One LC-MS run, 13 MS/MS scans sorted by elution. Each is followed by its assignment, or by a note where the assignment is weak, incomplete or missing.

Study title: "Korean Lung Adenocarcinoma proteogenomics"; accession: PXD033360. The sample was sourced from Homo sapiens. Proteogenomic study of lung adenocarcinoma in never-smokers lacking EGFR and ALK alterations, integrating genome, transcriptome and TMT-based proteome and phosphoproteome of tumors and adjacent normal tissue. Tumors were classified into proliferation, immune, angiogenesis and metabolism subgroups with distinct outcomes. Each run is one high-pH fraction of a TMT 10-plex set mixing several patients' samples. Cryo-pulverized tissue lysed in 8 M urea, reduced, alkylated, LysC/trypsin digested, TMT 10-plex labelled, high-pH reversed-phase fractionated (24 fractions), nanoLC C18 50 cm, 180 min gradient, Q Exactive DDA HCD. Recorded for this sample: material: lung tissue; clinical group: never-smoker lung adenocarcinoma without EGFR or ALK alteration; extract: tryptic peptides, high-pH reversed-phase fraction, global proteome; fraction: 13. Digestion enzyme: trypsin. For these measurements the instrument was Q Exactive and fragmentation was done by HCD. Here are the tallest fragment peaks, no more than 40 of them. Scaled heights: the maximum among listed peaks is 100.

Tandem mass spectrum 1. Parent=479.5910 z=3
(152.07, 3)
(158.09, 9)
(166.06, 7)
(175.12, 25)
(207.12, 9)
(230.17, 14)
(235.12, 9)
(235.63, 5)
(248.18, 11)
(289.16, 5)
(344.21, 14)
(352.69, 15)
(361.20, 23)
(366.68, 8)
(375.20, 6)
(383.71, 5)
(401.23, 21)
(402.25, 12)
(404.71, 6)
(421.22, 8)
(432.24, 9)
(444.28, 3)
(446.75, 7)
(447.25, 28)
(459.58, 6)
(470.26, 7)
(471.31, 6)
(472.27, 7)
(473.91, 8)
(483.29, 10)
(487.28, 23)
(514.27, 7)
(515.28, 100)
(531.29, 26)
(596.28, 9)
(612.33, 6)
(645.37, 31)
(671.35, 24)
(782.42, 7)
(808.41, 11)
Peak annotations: 175.12 -> y1, 402.25 -> y3, 531.29 -> y4, 344.21 -> b1, 401.23 -> b2, 515.28 -> b3, 612.33 -> b4, 375.20 -> b5(2+), 158.09 -> y1-NH3, 366.68 -> b5-NH3(2+), 487.28 -> a3, 207.12 -> PH-CO internal, 235.12 -> PH internal, 230.17 -> intact tag
Potential peptides:
  (tmt)-NGNPHRENLR isolated at M+1 (confidence 0.55)
  (tmt)-NGNPHREN(deam)LR (confidence 0.30)
The 1 Da shift has two readings: isotope or deamidation.
Protein: Angiogenin (ANG, P03950) | Organism: Homo sapiens

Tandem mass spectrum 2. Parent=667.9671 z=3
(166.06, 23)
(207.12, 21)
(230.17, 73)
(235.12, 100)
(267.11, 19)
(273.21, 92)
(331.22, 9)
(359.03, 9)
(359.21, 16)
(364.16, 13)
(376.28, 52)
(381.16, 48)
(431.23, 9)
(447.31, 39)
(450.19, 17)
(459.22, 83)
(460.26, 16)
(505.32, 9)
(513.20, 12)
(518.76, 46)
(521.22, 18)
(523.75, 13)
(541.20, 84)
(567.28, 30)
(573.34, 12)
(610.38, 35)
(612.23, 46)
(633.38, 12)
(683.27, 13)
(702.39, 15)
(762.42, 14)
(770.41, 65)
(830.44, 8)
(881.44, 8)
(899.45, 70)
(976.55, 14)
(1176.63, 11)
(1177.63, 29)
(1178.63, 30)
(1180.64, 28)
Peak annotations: 376.28 -> y1, 447.31 -> y2, 610.38 -> y3, 770.41 -> y4, 899.45 -> y5, 518.76 -> y6(2+), 567.28 -> y7(2+), 381.16 -> b1, 541.20 -> b2, 612.23 -> b3, 683.27 -> b4, 881.44 -> y5-H2O, 513.20 -> a2, 207.12 -> PH-CO internal, 235.12 -> PH internal, 267.11 -> HE internal, 364.16 -> PHE internal, 230.17 -> intact tag
Potential peptides:
  (tmt)-C(triox)C(cam)AAADPHEC(cam)YAK(tmt) (confidence 0.90)
Precursor error: -0.1 ppm | Matched intensity: 61% | Protein: Albumin (ALB, P02768) | Organism: Homo sapiens

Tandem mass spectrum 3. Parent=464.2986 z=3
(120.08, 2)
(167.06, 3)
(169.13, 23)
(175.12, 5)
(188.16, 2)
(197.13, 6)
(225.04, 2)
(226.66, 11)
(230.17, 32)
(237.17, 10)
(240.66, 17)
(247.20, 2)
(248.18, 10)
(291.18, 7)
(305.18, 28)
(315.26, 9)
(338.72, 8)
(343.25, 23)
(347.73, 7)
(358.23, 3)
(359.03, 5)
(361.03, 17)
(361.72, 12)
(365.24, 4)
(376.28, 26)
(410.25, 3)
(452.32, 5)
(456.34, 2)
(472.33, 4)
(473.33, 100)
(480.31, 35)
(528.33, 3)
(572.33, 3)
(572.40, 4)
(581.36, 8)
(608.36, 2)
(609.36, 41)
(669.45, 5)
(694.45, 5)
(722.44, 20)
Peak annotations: 376.28 -> y1, 473.33 -> y2, 237.17 -> y2(2+), 572.40 -> y3, 669.45 -> y4, 343.25 -> b1, 480.31 -> b2, 240.66 -> b2(2+), 609.36 -> b3, 305.18 -> b3(2+), 722.44 -> b4, 361.72 -> b4(2+), 410.25 -> b5(2+), 315.26 -> a1, 452.32 -> a2, 581.36 -> a3, 694.45 -> a4, 169.13 -> PV-CO internal, 197.13 -> PV internal, 230.17 -> intact tag
Potential peptides:
  (tmt)-LHELPVPK(tmt) (confidence 0.99)
Precursor error: -0.7 ppm | Matched intensity: 80% | Protein: MICAL-like protein 1 (MICALL1, Q8N3F8) | Organism: Homo sapiens

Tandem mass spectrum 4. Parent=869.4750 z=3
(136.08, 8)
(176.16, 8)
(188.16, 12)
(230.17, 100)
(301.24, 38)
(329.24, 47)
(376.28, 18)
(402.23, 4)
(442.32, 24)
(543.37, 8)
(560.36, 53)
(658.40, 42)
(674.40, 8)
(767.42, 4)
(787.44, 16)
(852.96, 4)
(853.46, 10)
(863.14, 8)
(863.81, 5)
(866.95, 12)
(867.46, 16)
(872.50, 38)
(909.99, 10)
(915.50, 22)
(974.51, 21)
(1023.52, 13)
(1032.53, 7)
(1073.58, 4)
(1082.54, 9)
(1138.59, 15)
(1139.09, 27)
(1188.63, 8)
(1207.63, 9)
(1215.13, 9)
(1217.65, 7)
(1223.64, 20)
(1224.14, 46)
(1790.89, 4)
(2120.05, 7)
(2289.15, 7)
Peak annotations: 376.28 -> y1, 560.36 -> y3, 674.40 -> y4, 872.50 -> y6, 909.99 -> y14(2+), 974.51 -> y15(2+), 1082.54 -> y17(2+), 1139.09 -> y18(2+), 329.24 -> b1, 442.32 -> b2, 543.37 -> b3, 658.40 -> b4, 787.44 -> b5, 915.50 -> b6, 767.42 -> b11(2+), 867.46 -> b13(2+), 1023.52 -> b16(2+), 301.24 -> a1, 863.14 -> precursor-H2O(3+), 136.08 -> imm. Y, 230.17 -> intact tag
Potential peptides:
  (tmt)-VLTDEQYQ(deam)AVRAEPTNPSK(tmt) isolated at M+1 (confidence 0.50)
  (tmt)-VLTDEQYQAVRAEPTNPSK(tmt) isolated at M+2 (confidence 0.35)
The 1 Da shift has two readings: isotope or deamidation.
Protein: Apoptosis-associated speck-like protein containing a CARD (PYCARD, Q9ULZ3) | Organism: Homo sapiens

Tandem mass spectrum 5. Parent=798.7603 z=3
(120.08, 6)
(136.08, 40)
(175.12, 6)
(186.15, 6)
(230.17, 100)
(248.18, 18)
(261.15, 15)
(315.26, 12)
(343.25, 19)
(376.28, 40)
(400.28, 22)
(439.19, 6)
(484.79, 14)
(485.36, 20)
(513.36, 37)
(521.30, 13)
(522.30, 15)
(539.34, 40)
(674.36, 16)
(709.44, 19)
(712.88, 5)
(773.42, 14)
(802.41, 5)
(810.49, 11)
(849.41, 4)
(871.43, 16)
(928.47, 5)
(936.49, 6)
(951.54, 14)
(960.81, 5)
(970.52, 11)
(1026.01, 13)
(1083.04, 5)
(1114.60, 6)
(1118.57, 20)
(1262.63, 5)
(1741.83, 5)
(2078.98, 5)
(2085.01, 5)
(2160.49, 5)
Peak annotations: 376.28 -> y1, 539.34 -> y2, 709.44 -> y4, 810.49 -> y5, 970.52 -> y6, 1262.63 -> y8, 1026.01 -> y15(2+), 343.25 -> b1, 400.28 -> b2, 513.36 -> b3, 484.79 -> b7(2+), 1741.83 -> b13, 871.43 -> b13(2+), 951.54 -> b7-NH3, 1114.60 -> b8-NH3, 315.26 -> a1, 485.36 -> a3, 136.08 -> imm. Y, 230.17 -> intact tag
Potential peptides:
  (tmt)-LGLPSRDYYEC(cam)TGIYK(tmt) isolated at M+1 (confidence 0.99)
Matched intensity: 71% | Protein: Neprilysin (MME, P08473) | Organism: Homo sapiens

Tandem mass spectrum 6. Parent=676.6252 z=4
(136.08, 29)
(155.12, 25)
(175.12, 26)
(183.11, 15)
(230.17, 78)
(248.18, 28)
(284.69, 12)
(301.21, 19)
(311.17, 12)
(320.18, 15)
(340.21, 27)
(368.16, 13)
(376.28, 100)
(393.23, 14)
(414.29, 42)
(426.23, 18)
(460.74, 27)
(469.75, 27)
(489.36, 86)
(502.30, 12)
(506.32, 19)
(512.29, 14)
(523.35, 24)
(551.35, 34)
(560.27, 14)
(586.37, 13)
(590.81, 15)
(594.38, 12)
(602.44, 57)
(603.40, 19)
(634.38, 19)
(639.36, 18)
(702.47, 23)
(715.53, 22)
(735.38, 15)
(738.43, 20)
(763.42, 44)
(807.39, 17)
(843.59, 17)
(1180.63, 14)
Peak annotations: 376.28 -> y1, 489.36 -> y2, 602.44 -> y3, 715.53 -> y4, 843.59 -> y5, 301.21 -> b1, 414.29 -> b2, 551.35 -> b3, 340.21 -> b4(2+), 426.23 -> b6(2+), 469.75 -> b7(2+), 590.81 -> b9(2+), 460.74 -> b7-H2O(2+), 230.17 -> intact tag
Potential peptides:
  (tmt)-ALHQGDSLEC(cam)TAM(ox)TVQILLK(tmt) isolated at M+1 (confidence 0.90)
Matched intensity: 54% | Protein: Coatomer subunit epsilon (COPE, O14579) | Organism: Homo sapiens

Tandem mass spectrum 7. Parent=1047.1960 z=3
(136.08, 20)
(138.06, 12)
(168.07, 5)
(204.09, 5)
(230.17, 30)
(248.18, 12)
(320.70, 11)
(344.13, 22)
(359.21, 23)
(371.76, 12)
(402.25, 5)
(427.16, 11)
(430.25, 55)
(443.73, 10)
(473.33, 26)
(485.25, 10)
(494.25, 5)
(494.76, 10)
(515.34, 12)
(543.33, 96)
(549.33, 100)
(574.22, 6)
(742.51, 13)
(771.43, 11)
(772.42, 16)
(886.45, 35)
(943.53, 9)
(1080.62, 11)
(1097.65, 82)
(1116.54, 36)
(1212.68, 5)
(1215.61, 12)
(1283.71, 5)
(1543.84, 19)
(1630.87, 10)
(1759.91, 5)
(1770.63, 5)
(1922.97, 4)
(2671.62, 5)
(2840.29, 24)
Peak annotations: 473.33 -> y2, 742.51 -> y4, 371.76 -> y4(2+), 1097.65 -> y7, 549.33 -> y7(2+), 1212.68 -> y8, 1283.71 -> y9, 1543.84 -> y11, 772.42 -> y11(2+), 1630.87 -> y12, 1759.91 -> y13, 1922.97 -> y14, 359.21 -> b1, 430.25 -> b2, 543.33 -> b3, 771.43 -> b5, 886.45 -> b6, 1116.54 -> b8, 1215.61 -> b9, 1080.62 -> y7-NH3, 402.25 -> a2, 515.34 -> a3, 344.13 -> PMD internal, 574.22 -> PMDTE internal, 136.08 -> imm. Y, 230.17 -> intact tag
Potential peptides:
  (tmt)-EALPMDTEVYESPYADPEEIRPK(tmt) isolated at M+2 (confidence 0.99)
Matched intensity: 83% | Protein: Tyrosine-protein kinase SYK (SYK, P43405) | Organism: Homo sapiens

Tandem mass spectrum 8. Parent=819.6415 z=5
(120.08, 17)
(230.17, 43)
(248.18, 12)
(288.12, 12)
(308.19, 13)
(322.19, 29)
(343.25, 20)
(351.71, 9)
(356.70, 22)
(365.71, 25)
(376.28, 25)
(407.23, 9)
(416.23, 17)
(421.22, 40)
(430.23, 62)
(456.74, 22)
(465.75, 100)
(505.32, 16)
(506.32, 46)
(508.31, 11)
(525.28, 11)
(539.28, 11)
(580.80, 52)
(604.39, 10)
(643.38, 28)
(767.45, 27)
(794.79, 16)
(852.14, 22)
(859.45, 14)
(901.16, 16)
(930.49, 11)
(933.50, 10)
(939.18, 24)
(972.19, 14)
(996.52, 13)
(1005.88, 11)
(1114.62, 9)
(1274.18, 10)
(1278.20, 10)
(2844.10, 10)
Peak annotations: 376.28 -> y1, 505.32 -> y2, 604.39 -> y3, 767.45 -> y4, 996.52 -> y6, 794.79 -> y14(3+), 852.14 -> y16(3+), 901.16 -> y17(3+), 939.18 -> y18(3+), 972.19 -> y19(3+), 1005.88 -> y20(3+), 343.25 -> b1, 506.32 -> b2, 643.38 -> b3, 322.19 -> b3(2+), 365.71 -> b4(2+), 859.45 -> b5, 430.23 -> b5(2+), 930.49 -> b6, 465.75 -> b6(2+), 539.28 -> b7(2+), 356.70 -> b4-H2O(2+), 421.22 -> b5-H2O(2+), 456.74 -> b6-H2O(2+), 580.80 -> b8-H2O(2+), 288.12 -> SEA internal, 120.08 -> imm. F, 230.17 -> intact tag
Potential peptides:
  (tmt)-LYHSEAFTVNFGDTEEAK(tmt)K(tmt)QINDYVEK(tmt) isolated at M+2 (confidence 0.95)
Matched intensity: 85% | Protein: Alpha-1-antitrypsin (SERPINA1, P01009) | Organism: Homo sapiens

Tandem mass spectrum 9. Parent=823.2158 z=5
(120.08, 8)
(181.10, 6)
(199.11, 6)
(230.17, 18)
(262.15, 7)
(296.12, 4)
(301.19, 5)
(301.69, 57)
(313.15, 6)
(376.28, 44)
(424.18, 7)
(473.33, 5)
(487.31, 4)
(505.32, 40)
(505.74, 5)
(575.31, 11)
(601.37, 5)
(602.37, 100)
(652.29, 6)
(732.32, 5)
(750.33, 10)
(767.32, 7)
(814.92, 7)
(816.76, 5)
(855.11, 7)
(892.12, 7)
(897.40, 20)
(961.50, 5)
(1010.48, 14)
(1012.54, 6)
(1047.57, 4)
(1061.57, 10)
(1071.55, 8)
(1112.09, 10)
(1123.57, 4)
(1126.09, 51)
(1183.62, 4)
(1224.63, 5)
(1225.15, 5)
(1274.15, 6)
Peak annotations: 376.28 -> y1, 505.32 -> y2, 602.37 -> y3, 301.69 -> y3(2+), 750.33 -> b5, 897.40 -> b6, 1010.48 -> b7, 1123.57 -> b8, 961.50 -> b15(2+), 1061.57 -> b17(2+), 1126.09 -> b18(2+), 487.31 -> y2-H2O, 732.32 -> b5-H2O, 120.08 -> imm. F, 230.17 -> intact tag
Potential peptides:
  (tmt)-C(cam)SEGSFLLTTFPRPVTVEPM(ox)DQLDDEEGLPEK(tmt) isolated at M+1 (confidence 0.75)
  (tmt)-C(cam)SEGSFLLTTFPRPVTVEP(ox)MDQLDDEEGLPEK(tmt) isolated at M+1 (confidence 0.15)
The doubt is over which residue is modified.
Protein: Non-POU domain-containing octamer-binding protein (NONO, Q15233) | Organism: Homo sapiens

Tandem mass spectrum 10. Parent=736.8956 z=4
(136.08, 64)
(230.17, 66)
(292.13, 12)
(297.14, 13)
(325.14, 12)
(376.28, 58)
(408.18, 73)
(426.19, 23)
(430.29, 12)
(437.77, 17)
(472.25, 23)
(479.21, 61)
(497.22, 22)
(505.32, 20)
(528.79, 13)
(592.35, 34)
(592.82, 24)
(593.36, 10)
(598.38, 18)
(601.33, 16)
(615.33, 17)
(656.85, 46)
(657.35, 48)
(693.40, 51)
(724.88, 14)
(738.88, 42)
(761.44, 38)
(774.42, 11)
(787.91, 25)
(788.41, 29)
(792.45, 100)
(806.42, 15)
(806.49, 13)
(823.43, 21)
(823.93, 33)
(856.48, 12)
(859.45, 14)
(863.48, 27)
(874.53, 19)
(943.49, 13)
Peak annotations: 376.28 -> y1, 505.32 -> y2, 592.35 -> y3, 693.40 -> y4, 806.49 -> y5, 943.49 -> b6, 472.25 -> b6(2+), 528.79 -> b7(2+), 592.82 -> b8(2+), 656.85 -> b9(2+), 787.91 -> b11(2+), 823.43 -> b12(2+), 788.41 -> b5-H2O, 136.08 -> imm. Y, 230.17 -> intact tag, 657.35 -> b9(2+) isotope, 823.93 -> b12(2+) isotope
Potential peptides:
  (tmt)-DQYLGHLQQYVAAYQQLTSEK(tmt) isolated at M+3 (confidence 0.98)
Matched intensity: 49% | Protein: Golgin subfamily A member 2 (GOLGA2, Q08379) | Organism: Homo sapiens

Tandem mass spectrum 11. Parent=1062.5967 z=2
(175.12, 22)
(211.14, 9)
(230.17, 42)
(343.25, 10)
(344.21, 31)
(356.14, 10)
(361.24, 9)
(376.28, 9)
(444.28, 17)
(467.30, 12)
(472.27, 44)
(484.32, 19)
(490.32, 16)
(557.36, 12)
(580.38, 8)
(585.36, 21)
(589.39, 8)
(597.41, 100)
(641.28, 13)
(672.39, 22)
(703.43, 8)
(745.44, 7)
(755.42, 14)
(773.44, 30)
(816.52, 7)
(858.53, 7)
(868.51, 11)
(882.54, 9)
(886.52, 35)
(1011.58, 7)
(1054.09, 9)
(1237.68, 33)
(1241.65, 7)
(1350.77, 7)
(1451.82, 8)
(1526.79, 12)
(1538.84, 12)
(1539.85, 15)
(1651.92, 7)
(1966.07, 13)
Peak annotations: 175.12 -> y1, 484.32 -> y4, 597.41 -> y5, 882.54 -> y8, 1011.58 -> y9, 1237.68 -> y11, 1350.77 -> y12, 1451.82 -> y13, 1538.84 -> y14, 1651.92 -> y15, 344.21 -> b1, 472.27 -> b2, 585.36 -> b3, 672.39 -> b4, 773.44 -> b5, 886.52 -> b6, 1241.65 -> b9, 1526.79 -> b12, 467.30 -> y4-NH3, 580.38 -> y5-NH3, 755.42 -> b5-H2O, 868.51 -> b6-H2O, 444.28 -> a2, 557.36 -> a3, 745.44 -> a5, 858.53 -> a6, 211.14 -> LP internal, 356.14 -> PEE internal, 641.28 -> PEELGD internal, 230.17 -> intact tag, 1539.85 -> y14 isotope
Potential peptides:
  (tmt)-NQLSTLPEELGDLPLVR isolated at M+1 (confidence 0.99)
Matched intensity: 87% | Protein: Leucine-rich repeat and calponin homology domain-containing protein 4 (LRCH4, O75427) | Organism: Homo sapiens

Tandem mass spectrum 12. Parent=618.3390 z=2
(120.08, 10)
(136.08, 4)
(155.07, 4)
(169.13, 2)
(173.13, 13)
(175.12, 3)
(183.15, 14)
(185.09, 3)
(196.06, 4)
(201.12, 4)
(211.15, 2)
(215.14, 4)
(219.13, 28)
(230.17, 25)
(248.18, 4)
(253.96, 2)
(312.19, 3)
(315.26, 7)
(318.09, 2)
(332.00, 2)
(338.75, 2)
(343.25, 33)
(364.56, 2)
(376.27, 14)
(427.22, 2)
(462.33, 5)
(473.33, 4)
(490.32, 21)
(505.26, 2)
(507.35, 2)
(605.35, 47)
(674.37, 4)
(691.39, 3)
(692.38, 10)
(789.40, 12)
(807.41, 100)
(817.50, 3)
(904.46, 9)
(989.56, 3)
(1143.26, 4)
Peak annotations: 219.13 -> y2, 343.25 -> b1, 490.32 -> b2, 605.35 -> b3, 692.38 -> b4, 807.41 -> b5, 904.46 -> b6, 201.12 -> y2-H2O, 674.37 -> b4-H2O, 789.40 -> b5-H2O, 315.26 -> a1, 462.33 -> a2, 183.15 -> PI-CO internal, 211.15 -> PI internal, 215.14 -> IT internal, 312.19 -> PIT internal, 318.09 -> DSD internal, 427.22 -> DPIT internal, 120.08 -> imm. F, 230.17 -> intact tag
Potential peptides:
  (tmt)-LFDSDPITV (confidence 0.99)
Precursor error: -1.1 ppm | Matched intensity: 81% | Protein: Clusterin (CLU, P10909) | Organism: Homo sapiens

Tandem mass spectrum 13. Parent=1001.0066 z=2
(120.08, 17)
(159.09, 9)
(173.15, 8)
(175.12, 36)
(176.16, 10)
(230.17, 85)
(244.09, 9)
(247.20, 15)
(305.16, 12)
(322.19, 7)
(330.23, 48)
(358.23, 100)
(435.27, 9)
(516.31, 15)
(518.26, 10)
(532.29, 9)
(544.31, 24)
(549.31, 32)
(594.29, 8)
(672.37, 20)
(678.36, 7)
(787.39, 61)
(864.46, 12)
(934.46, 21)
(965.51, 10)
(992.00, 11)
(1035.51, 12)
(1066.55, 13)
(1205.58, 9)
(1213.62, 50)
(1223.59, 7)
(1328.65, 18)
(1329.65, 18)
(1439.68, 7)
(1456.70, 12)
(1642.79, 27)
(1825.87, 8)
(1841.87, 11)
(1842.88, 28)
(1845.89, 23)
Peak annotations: 175.12 -> y1, 322.19 -> y2, 435.27 -> y3, 549.31 -> y4, 678.36 -> y5, 864.46 -> y7, 965.51 -> y8, 1066.55 -> y9, 1213.62 -> y10, 1328.65 -> y11, 1456.70 -> y12, 1642.79 -> y13, 358.23 -> b1, 544.31 -> b2, 672.37 -> b3, 787.39 -> b4, 934.46 -> b5, 1035.51 -> b6, 1223.59 -> b8, 305.16 -> y2-NH3, 532.29 -> y4-NH3, 1439.68 -> y12-NH3, 1205.58 -> b8-H2O, 330.23 -> a1, 516.31 -> a2, 992.00 -> precursor-NH3(2+), 244.09 -> QD internal, 120.08 -> imm. F, 159.09 -> imm. W, 230.17 -> intact tag, 1329.65 -> y11 isotope
Potential peptides:
  (tmt)-QWQDFTTSVENLFR isolated at M+1 (confidence 0.99)
Matched intensity: 86% | Protein: Nesprin-2 (SYNE2, Q8WXH0) | Organism: Homo sapiens